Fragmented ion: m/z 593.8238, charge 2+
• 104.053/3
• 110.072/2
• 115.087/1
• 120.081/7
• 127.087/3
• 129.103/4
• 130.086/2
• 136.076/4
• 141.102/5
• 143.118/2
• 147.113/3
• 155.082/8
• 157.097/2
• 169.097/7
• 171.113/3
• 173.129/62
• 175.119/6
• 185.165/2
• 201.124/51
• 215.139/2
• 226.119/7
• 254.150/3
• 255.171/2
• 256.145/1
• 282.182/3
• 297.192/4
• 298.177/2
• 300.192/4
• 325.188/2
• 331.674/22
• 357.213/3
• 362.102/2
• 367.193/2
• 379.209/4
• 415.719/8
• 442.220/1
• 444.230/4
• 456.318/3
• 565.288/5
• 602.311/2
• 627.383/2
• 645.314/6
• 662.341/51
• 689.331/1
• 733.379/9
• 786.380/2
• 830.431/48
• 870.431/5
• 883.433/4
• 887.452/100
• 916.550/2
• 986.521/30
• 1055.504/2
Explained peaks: y1 at 175.119 | y3 at 379.209 | y4 at 565.288 | y5 at 662.341 | y5 2+ at 331.674 | y6 at 733.379 | y6 2+ at 367.193 | y7 at 830.431 | y7 2+ at 415.719 | y8 at 887.452 | y8 2+ at 444.230 | y9 at 986.521 | b2 at 201.124 | b3 at 300.192 | b4 at 357.213 | y5-NH3 at 645.314 | y8-NH3 at 870.431 | b3-H2O at 282.182 | a2 at 173.129 | internal-GP-CO at 127.087 | internal-VG-CO at 129.103 | internal-PA-CO at 141.102 | internal-GP at 155.082 | internal-VG at 157.097 | internal-PA at 169.097 | internal-GPA at 226.119 | internal-VGP at 254.150 | internal-VGPA at 325.188 | immonium F at 120.081
Best hit: SLVGPAPWGFR (near certain, 99%)
Elemental formula: C57H83N15O13
Monoisotopic mass: 1185.6295 Da
Source protein: PDZ and LIM domain protein 5 (PDLIM5, Q96HC4)
Residues: 7-17
Species: Homo sapiens
Residues the ladder does not order: S1-L2, G9-F10

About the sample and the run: The sample was prepared from Homo sapiens. The sample: material: stimulated saliva; extract: LysC and trypsin digest; method: nano-LC C18 reversed phase, Q Exactive HF, top12 DDA HCD. Tandem mass spectra were obtained by HCD.